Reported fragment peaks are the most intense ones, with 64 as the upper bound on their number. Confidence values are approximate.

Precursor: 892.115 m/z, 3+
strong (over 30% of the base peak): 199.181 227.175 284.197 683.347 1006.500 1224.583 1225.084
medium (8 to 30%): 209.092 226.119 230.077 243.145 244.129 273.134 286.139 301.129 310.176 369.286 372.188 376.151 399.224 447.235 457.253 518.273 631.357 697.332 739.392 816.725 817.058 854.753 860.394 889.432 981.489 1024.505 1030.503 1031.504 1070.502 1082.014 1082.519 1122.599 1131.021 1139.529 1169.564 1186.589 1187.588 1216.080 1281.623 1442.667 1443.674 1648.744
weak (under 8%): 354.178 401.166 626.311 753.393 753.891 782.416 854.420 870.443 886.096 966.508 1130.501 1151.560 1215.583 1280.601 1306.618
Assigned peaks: a2+ = 199.18 | y8+ = 1006.50 | b3+ = 284.20 | y21++ isotope = 1225.08 | b2+ = 227.18 | y21++ = 1224.58 | y3+ = 447.24 | y2+ = 310.18 | y21-NH3++ = 1216.08 | y9+ = 1169.56 | y5+ = 631.36 | int(HY) = 301.13 | y19++ = 1139.53 | y21+++ isotope = 817.06 | y18++ isotope = 1082.52 | int(PYDLAH) = 697.33 | y4+ = 518.27 | y22+++ isotope = 854.75 | int(KN) = 243.15 | y17++ = 1024.51 | int(PYD) = 376.15 | y21+++ = 816.73 | y18++ = 1082.01 | int(LGLD) = 399.22 | int(GLD) = 286.14 | y19-NH3++ = 1131.02 | y13+ = 1648.74 | int(HY-CO) = 273.13 | b14++ isotope = 753.89 | y9-H2O+ = 1151.56 | y21-H2O++ = 1215.58 | y22+++ = 854.42 | int(GLDD) = 401.17 | y10+ = 1306.62 | b14++ = 753.39
Match: ILGLDDSALKNNNHYPYDLAHYK (0.99)
Elemental formula: C121H180N32O37 | Intensity explained: 69% | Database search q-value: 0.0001 | Source protein: DUF1911 domain-containing protein (Cthe_2826, A3DJ96) | Taxon: Acetivibrio thermocellus | Precursor neutral mass: 2673.323 Da

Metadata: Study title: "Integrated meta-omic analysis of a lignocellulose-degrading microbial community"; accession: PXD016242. Recorded for this sample: organism: SEM1b microbial consortium (Ruminiclostridium thermocellum, Coprothermobacter proteolyticus, Methanothermobacter thermautotrophicus and others); material: cells from culture; medium: spruce cellulose medium; time: 23 h. Digestion: trypsin. MS instrument: Q Exactive | fragmentation: HCD.